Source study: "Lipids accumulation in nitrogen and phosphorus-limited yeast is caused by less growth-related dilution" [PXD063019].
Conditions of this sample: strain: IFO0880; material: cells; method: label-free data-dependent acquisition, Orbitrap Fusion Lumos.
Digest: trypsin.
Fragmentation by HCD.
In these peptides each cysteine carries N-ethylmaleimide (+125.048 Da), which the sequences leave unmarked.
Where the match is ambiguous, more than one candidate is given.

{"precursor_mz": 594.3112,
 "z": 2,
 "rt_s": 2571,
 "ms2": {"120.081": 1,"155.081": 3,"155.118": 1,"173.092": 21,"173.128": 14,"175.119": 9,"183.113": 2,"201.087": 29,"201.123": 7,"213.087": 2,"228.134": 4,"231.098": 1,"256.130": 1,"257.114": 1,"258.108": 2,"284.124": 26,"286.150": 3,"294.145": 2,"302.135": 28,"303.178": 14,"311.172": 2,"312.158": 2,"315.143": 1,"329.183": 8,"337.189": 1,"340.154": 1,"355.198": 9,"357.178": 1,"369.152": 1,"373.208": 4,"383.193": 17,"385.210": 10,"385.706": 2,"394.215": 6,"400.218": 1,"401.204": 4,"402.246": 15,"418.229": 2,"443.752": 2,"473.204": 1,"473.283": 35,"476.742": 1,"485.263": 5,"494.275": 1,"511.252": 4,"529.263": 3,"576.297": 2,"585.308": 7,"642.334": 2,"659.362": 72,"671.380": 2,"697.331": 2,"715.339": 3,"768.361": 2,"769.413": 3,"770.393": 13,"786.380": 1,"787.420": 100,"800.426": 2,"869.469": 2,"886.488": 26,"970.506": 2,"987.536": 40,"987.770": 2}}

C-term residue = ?
That is arginine (R).

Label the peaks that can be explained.
m/z 175.12: y1 +R
m/z 303.18: y2 +Q
m/z 402.25: y3 +V
m/z 473.28: y4 +A
m/z 659.36: y5 +W
m/z 787.42: y6 +Q
m/z 394.22: y6++
m/z 886.49: y7 +V
m/z 443.75: y7++
m/z 987.54: y8 +T
m/z 494.28: y8++
m/z 201.09: b2 +AE
m/z 302.14: b3 +T
m/z 401.20: b4 +V
m/z 529.26: b5 +Q
m/z 715.34: b6 +W
m/z 786.38: b7 +A
m/z 286.15: y2-NH3
m/z 642.33: y5-NH3
m/z 770.39: y6-NH3
m/z 869.47: y7-NH3
m/z 970.51: y8-NH3
m/z 485.26: y8-H2O++
m/z 284.12: b3-H2O
m/z 383.19: b4-H2O
m/z 511.25: b5-H2O
m/z 697.33: b6-H2O
m/z 768.36: b7-H2O
m/z 173.09: a2
m/z 373.21: a4
m/z 585.31: parent-H2O++
m/z 173.13: internal-TV-CO
m/z 183.11: internal-TV-H2O
m/z 201.12: internal-TV
m/z 213.09: internal-ET-H2O
m/z 228.13: internal-VQ
m/z 231.10: internal-ET
m/z 311.17: internal-TVQ-H2O
m/z 315.14: internal-QW
m/z 329.18: internal-TVQ

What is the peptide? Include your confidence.
AETVQWAVQR (99%)

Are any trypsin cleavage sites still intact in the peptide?
No missed cleavages.

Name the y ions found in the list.
y1, y2, y3, y4, y5, y6, y7 and y8.

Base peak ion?
Peak at m/z 787.420, assigned y6: the last 6 residues (QWAVQR), charge 1+.